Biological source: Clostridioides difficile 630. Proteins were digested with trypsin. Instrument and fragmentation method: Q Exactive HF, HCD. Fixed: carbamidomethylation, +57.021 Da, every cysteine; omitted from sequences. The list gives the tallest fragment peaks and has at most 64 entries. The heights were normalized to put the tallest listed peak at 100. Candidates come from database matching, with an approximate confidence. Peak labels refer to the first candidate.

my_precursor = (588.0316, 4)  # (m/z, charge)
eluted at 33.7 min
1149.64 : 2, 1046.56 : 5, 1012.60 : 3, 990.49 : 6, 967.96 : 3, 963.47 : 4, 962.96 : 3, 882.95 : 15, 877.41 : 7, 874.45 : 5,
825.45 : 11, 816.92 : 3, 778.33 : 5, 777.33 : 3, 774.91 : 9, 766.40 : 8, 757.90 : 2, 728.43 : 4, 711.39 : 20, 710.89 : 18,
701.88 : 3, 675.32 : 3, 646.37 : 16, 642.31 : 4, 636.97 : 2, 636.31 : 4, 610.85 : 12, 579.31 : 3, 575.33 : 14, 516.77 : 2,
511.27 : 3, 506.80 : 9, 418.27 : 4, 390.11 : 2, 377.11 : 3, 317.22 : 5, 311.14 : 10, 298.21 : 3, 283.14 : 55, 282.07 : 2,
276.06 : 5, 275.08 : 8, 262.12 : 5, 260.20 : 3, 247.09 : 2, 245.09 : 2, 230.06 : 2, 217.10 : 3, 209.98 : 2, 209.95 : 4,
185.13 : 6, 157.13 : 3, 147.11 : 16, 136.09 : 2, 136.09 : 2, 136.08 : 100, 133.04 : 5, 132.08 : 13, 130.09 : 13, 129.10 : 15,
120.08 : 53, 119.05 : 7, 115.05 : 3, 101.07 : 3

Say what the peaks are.
m/z 101.07: immonium Q
m/z 120.08: immonium F
m/z 129.10: y(1)-18
m/z 130.09: y(1)-17
m/z 133.04: immonium C(cam)
m/z 136.08: immonium Y
m/z 147.11: y(1)
m/z 247.09: internal NC-28
m/z 260.20: y(2)
m/z 262.12: internal FN
m/z 275.08: internal NC
m/z 276.06: internal CD
m/z 283.14: a(2)
m/z 311.14: b(2)
m/z 317.22: y(3)
m/z 377.11: internal CDT
m/z 390.11: internal NCD
m/z 418.27: y(4)
m/z 506.80: y(11)^2
m/z 575.33: y(12)^2
m/z 610.85: y(13)^2
m/z 642.31: y(19)^3
m/z 646.37: y(14)^2
m/z 701.88: y(15)-18^2
m/z 710.89: y(15)^2
m/z 711.39: y(15)^2+i
m/z 728.43: y(8)
m/z 766.40: y(16)-17^2
m/z 774.91: y(16)^2
m/z 816.92: y(17)-17^2
m/z 825.45: y(17)^2
m/z 874.45: y(18)-17^2
m/z 882.95: y(18)^2
m/z 962.96: y(19)^2
m/z 963.47: y(19)^2+i
m/z 1012.60: y(11)
m/z 1149.64: y(12)

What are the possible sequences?
YFNCDTQEAAHGRAPAAATGIK
Confidence: 0.99
Lower-ranked matches: none

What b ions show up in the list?
b2.

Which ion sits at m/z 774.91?
m/z 774.91 = y(16)^2; the last 16 residues (QEAAHGRAPAAATGIK), charge 2+.